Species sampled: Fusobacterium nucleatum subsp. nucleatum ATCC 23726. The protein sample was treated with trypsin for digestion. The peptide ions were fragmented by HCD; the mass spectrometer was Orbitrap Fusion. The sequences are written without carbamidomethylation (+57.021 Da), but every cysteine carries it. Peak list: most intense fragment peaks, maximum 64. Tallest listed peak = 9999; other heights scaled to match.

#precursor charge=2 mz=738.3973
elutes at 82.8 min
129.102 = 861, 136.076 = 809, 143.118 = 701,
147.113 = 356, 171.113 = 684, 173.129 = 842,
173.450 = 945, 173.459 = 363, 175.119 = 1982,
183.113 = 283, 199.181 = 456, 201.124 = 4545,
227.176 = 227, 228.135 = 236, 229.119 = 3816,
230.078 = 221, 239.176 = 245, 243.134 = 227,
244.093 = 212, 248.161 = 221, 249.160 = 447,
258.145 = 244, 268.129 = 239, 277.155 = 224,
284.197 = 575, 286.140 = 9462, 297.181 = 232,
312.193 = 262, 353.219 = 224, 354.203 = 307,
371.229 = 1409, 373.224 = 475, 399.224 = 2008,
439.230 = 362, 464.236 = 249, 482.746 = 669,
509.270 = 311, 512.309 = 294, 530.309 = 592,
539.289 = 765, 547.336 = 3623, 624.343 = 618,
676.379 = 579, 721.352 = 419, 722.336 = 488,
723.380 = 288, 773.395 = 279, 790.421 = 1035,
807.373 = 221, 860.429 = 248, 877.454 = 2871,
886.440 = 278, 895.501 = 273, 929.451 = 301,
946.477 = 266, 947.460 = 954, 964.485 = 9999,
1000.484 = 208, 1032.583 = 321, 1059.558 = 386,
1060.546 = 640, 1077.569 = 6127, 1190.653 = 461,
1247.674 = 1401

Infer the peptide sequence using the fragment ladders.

The neutral mass of the precursor (m/z 738.3973, 2+) is 1474.780 Da.

y ladder as read from the C-terminus, with water plus a proton (19.018) as the base:
y1 175.119: +156.101 = R
y? 547.336: +372.217 = unidentified residues
y? 676.379: +129.043 = E
y? 790.421: +114.042 = N
y? 877.454: +87.033 = S
y? 964.485: +87.031 = S
y? 1077.569: +113.084 = L/I
y? 1190.653: +113.084 = L/I
y? 1247.674: +57.021 = G
From the end of the y ladder to the whole peptide (MH+): 228.11 = a gap that could be D + L/I, or E + V

Here is the b series, read from the N-terminus and starting from a proton (1.007):
b2 229.119: +228.112 = a gap that could be D + L/I, or E + V, or M + P
b3 286.140: +57.021 = G
b4 399.224: +113.084 = L/I
b5 512.309: +113.085 = L/I
b? 929.451: +417.142 = unidentified residues

Combined: [gap 228.112]GLLSSNE[gap 372.217]R. These steps give only the mass of each gap. Mass does not tell L from I, so L stands for either.

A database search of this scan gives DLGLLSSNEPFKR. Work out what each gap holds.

228.112 Da is DL, whose residues add up to 228.111.
372.217 Da is PFK, whose residues add up to 372.216.
Whole peptide: calculated 1474.778 Da, measured 1474.780.

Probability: 0.99
Assigned peaks:
internal LG-CO 143.12
internal LG 171.11
y1+ 175.12
internal LL-CO 199.18
a2+ 201.12
internal LL 227.18
b2+ 229.12
internal NE 244.09
a3+ 258.15
b3-H2O+ 268.13
internal LGL 284.20
b3+ 286.14
a4+ 371.23
internal PFK 373.22
b4+ 399.22
y7++ 439.23
y8++ 482.75
b5+ 512.31
y4-NH3+ 530.31
y9++ 539.29
y4+ 547.34
y11++ 624.34
y5+ 676.38
y6-NH3+ 773.40
y6+ 790.42
y7-NH3+ 860.43
y7+ 877.45
b9+ 929.45
y8-H2O+ 946.48
y8-NH3+ 947.46
y8+ 964.49
y9-H2O+ 1059.56
y9-NH3+ 1060.55
y9+ 1077.57
y10+ 1190.65
y11+ 1247.67